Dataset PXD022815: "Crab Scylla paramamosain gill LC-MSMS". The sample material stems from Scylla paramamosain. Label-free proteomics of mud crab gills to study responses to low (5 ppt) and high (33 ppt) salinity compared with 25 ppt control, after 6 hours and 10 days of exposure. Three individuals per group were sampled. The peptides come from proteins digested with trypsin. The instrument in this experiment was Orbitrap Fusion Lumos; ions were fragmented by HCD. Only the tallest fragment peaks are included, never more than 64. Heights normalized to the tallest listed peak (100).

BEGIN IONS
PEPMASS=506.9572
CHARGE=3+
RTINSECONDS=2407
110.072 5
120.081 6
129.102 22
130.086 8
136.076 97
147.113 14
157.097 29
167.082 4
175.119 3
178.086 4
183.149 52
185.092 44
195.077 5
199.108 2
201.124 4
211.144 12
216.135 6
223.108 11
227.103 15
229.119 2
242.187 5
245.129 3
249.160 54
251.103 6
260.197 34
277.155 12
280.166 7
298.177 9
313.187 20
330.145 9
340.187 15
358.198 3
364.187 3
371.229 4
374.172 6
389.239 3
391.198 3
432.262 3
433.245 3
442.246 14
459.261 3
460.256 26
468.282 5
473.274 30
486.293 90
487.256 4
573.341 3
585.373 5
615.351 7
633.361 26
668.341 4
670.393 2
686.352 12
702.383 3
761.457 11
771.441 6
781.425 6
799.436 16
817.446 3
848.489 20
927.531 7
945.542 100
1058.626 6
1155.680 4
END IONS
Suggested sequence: IYSPIPSKFPELK
Confidence: 99%
PTMs: none
Molecular formula: C74H115N15O19
Error: +0.3 ppm
Backbone bonds with an ion: 11 of 12
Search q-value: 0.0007
Organism: Scylla paramamosain
Observed mass: 1517.850 Da
Marked peaks: 147.113: y1; 260.197: y2; 389.239: y3; 486.293: y4; 633.361: y5; 761.457: y6; 848.489: y7; 945.542: y8; 473.274: y8²⁺; 1058.626: y9; 1155.680: y10; 277.155: b2; 364.187: b3; 129.102: y1-H2O; 130.086: y1-NH3; 242.187: y2-H2O; 371.229: y3-H2O; 468.282: y4-H2O; 615.351: y5-H2O; 927.531: y8-H2O; 249.160: a2; 157.097: internal-SP-CO; 167.082: internal-SP-H2O; 183.149: internal-PI-CO; 185.092: internal-SP; 199.108: internal-PE-CO; 211.144: internal-PI; 216.135: internal-SK; 223.108: internal-YS-CO; 227.103: internal-PE; 245.129: internal-FP; 251.103: internal-YS; 280.166: internal-SPI-H2O; 298.177: internal-SPI; 313.187: internal-PSK; 340.187: internal-PEL; 374.172: internal-FPE; 460.256: internal-PSKF; 487.256: internal-FPEL; 670.393: internal-PIPSKF; 686.352: internal-PSKFPE; 120.081: immonium F; 136.076: immonium Y